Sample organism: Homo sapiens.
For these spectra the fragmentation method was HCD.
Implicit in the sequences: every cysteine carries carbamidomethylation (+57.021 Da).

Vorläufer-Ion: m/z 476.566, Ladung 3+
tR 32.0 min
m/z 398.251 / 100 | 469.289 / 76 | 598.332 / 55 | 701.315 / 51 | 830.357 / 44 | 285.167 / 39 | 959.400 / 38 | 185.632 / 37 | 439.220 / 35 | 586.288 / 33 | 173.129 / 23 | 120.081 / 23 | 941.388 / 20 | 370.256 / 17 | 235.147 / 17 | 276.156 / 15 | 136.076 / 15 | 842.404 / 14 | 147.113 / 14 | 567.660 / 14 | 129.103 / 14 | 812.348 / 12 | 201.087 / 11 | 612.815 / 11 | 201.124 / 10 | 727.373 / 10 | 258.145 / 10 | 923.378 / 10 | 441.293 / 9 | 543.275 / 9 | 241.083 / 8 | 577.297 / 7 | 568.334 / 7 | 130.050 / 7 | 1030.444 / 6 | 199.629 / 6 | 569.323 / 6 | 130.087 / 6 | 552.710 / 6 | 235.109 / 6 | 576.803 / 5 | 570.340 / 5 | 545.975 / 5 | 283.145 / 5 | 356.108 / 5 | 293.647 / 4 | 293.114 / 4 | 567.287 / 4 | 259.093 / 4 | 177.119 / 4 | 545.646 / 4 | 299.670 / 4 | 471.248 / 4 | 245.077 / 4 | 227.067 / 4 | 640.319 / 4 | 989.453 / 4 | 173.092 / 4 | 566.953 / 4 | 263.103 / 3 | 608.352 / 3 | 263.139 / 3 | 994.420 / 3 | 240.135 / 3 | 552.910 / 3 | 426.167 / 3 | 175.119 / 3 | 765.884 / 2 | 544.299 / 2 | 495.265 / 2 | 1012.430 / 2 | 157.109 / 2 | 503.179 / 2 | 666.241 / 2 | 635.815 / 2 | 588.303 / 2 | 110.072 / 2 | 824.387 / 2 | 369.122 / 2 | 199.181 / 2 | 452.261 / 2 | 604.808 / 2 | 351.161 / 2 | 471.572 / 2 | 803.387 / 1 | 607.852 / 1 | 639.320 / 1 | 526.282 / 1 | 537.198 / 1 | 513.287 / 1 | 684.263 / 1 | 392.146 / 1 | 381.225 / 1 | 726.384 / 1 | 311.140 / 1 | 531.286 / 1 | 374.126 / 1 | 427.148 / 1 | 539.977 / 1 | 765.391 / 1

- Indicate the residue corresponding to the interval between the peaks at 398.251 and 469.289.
  Difference 71.038, in line with alanine (A) (residue mass 71.037).

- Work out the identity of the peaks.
  y1 147.113
y2 276.156
y3 439.220
y4 586.288
y4^2 293.647
y5 701.315
y5^2 351.161
y6 830.357
y7 959.400
y8 1030.444
b2 285.167
b3 398.251
b3^2 199.629
b4 469.289
b4^2 235.147
b5 598.332
b5^2 299.670
b6 727.373
b7 842.404
y1-H2O 129.103
y1-NH3 130.087
y2-H2O 258.145
y6-H2O 812.348
y7-H2O 941.388
y8-H2O 1012.430
b3-NH3 381.225
b4-NH3 452.261
b7-H2O 824.387
a3 370.256
a4 441.293
a5 570.340
internal AE-CO 173.092
internal AE 201.087
internal ED-H2O 227.067
internal DF-CO 235.109
internal EE-H2O 241.083
internal ED 245.077
internal EE 259.093
internal DF 263.103
internal FY-CO 283.145
internal YE 293.114
internal FY 311.140
internal EDF 392.146
internal DFY 426.167
imm(F) 120.081
imm(Y) 136.076

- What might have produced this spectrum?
  RQIAEEDFYEK, probability 99%

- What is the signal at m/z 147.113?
  The peak at m/z 147.113 is y1: the last residue (K), charge 1+.

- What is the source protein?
  DNA replication licensing factor MCM7 (MCM7, P33993), residues 325 to 335.